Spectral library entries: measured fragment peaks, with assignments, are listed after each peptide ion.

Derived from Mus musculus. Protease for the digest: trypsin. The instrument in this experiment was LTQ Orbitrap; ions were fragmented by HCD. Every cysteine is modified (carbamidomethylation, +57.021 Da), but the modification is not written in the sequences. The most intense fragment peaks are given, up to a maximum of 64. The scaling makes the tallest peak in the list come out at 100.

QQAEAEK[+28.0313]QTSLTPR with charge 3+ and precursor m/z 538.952
129.065(19)
136.075(19)
148.096(34)
158.091(15) <y1-17>
175.119(47) <y1>
178.198(12)
201.086(17) <internal AE>
211.120(14)
212.102(11)
239.112(13) <b2-18>
240.097(39) <b2-17>
255.144(19) <y2-17>
269.328(11)
300.062(28)
301.059(31)
304.163(21)
311.136(19) <b3-17>
335.148(36)
346.333(10)
373.218(12) <y3>
377.829(11)
401.216(13)
446.743(10)
453.881(11)
479.788(21) <y8^2>
490.261(10)
493.950(11)
502.272(22)
508.273(21)
508.599(14)
514.324(13)
520.622(11)
521.271(15)
523.748(15)
526.324(12)
526.946(26)
527.280(36)
532.622(29)
532.951(100) <precursor-18^3>
535.304(11) <y9-18^2>
544.308(19) <y9^2>
544.803(12)
573.333(19) <y5>
579.829(69) <y10^2>
631.376(11)
634.280(12)
635.346(19) <y11-18^2>
644.347(32) <y11^2>
674.386(31) <y6>
679.866(93) <y12^2>
680.376(62)
721.425(11)
733.880(18)
744.126(13)
747.357(17)
750.361(37)
802.438(12) <y7>
838.614(11)
876.402(15)
943.585(14)
1033.599(10)
1070.488(14)
1165.567(17)
1533.405(13)
Estimated confidence: fairly confident, 90%

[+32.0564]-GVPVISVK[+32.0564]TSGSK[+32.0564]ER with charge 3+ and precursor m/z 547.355
129.102(3)
141.101(4)
161.159(53) <a2>
169.096(4)
169.133(23) <internal VP-28>
175.119(40) <y1>
189.153(11) <b2>
197.129(21) <internal VP>
215.140(10)
240.132(4)
243.134(10)
300.155(17)
310.212(4) <internal PVI>
328.193(3)
339.706(9)
348.220(5)
371.228(6)
397.246(4) <internal PVIS>
426.264(35)
442.275(7)
478.806(4) <y8^2>
484.639(15) <y13^3>
490.784(5)
498.268(5)
528.337(4) <y9^2>
529.810(4)
530.305(4)
533.799(4)
539.331(5)
550.352(3)
571.853(19) <y10^2>
619.388(6) <y11-18^2>
628.394(60) <y11^2>
635.395(4)
648.407(3)
652.382(3)
653.412(4)
656.465(5) <internal PVISVK[+32.0564]>
677.929(23) <y12^2>
678.411(48)
679.403(11)
695.416(9)
696.443(10)
696.935(4)
713.893(3)
717.451(11) <y13-18^2>
717.948(13) <y13-17^2>
723.982(4)
726.455(100) <y13^2>
775.984(16) <y14^2>
778.437(4) <y7-18>
796.446(12) <y7>
834.493(11)
891.536(6)
919.536(8)
937.547(5)
956.602(11) <y8>
963.531(4)
994.632(4)
1055.667(3) <y9>
1142.700(12) <y10>
1143.688(8)
1255.783(6) <y11>
1277.797(4)
Estimated confidence: fairly confident, 90%

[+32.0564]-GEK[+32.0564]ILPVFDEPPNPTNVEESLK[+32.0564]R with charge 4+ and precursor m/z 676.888
110.071(16)
120.080(44) <imm F>
134.096(23)
136.075(35)
159.181(17)
175.120(92) <y1>
178.188(18)
212.102(28)
217.082(18)
263.101(17)
272.172(17)
379.280(23) <b3>
404.203(14)
434.260(16)
466.093(14)
492.365(30) <b4>
501.194(18)
504.951(47) <y13^3>
551.316(18)
562.349(15)
586.367(19)
602.849(54) <y10^2>
605.446(100) <b5>
626.310(14)
643.370(15)
644.407(16)
645.025(15)
655.361(20)
659.855(14) <y11^2>
662.357(29)
668.334(79)
693.701(49)
698.869(14)
699.379(20) <y12-18^2>
700.396(15)
701.387(31)
708.396(56) <y12^2>
747.408(16)
756.917(89) <y13^2>
760.414(28)
761.135(16)
782.904(35)
793.471(17) <y6>
801.563(36) <b7>
802.443(54)
803.436(25)
822.433(17)
836.095(15)
849.460(15)
855.475(18)
862.464(16)
871.436(18)
873.473(28)
896.359(21)
897.355(33)
970.523(44)
971.512(31)
1006.586(18) <y8>
1040.042(20)
1087.594(16)
1204.684(50) <y10>
1258.121(15)
1682.850(15)
1958.927(14)
Estimated confidence: fairly confident, 90%